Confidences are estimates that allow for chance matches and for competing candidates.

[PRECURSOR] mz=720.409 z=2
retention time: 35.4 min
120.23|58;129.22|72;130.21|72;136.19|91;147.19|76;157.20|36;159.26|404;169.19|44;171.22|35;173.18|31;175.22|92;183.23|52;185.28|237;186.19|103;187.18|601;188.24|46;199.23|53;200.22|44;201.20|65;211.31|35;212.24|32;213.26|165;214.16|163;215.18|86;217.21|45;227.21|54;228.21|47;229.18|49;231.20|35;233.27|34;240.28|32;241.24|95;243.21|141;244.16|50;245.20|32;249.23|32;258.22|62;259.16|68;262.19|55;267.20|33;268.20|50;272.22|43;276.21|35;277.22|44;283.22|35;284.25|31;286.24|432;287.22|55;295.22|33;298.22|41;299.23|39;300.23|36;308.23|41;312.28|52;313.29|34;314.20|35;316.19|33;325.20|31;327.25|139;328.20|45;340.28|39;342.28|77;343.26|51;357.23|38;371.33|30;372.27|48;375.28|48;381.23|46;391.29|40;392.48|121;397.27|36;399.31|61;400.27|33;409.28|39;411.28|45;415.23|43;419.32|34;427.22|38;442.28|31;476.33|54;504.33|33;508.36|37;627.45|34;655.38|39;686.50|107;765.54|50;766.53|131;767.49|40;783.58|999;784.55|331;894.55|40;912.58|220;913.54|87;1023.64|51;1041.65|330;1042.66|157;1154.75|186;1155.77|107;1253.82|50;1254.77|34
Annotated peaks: 783.58 -> y7+; 187.18 -> b2+; 286.24 -> b3+; 159.26 -> a2+; 784.55 -> y7+ iso1; 1041.65 -> y9+; 912.58 -> y8+; 1154.75 -> y10+; 1042.66 -> y9+ iso1; 766.53 -> y7-NH3+; 392.48 -> y7++; 1155.77 -> y10+ iso1; 686.50 -> y6+; 175.22 -> y1+; 913.54 -> y8+ iso1; 258.22 -> a3+; 399.31 -> b4+; 262.19 -> y2+; 476.33 -> y4+; 1023.64 -> y9-H2O+; 268.20 -> b3-H2O+; 765.54 -> y7-H2O+; 1253.82 -> y11+; 375.28 -> y3+; 381.23 -> b4-H2O+; 169.19 -> b2-H2O+; 767.49 -> y7-NH3+ iso1; 894.55 -> y8-H2O+; 157.20 -> y1-H2O+; 1254.77 -> y11+ iso1; 371.33 -> a4+
Proposed peptides:
1. SVVIEEPPLTISR	firm, 99%
PTMs: none
Formula: C64H110N16O21
Theoretical neutral mass: 1438.8031 Da
Matched intensity: 57%
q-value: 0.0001
From protein: Eukaryotic translation initiation factor 4 gamma isoform X1 (Eif4g, A0A7M7L987)
Species: Apis mellifera
Measured neutral mass: 1438.803 Da
Residues whose order the peaks leave open: S1-V2, P8-L9

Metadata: organism=Apis mellifera. Recorded for this sample: material: hemocytes; extract: cell-surface tryptic shaving peptides. enzyme=trypsin. Instrument = Orbitrap Exploris 240; fragmentation = HCD. Expect fragment mass errors of up to 0.5 m/z.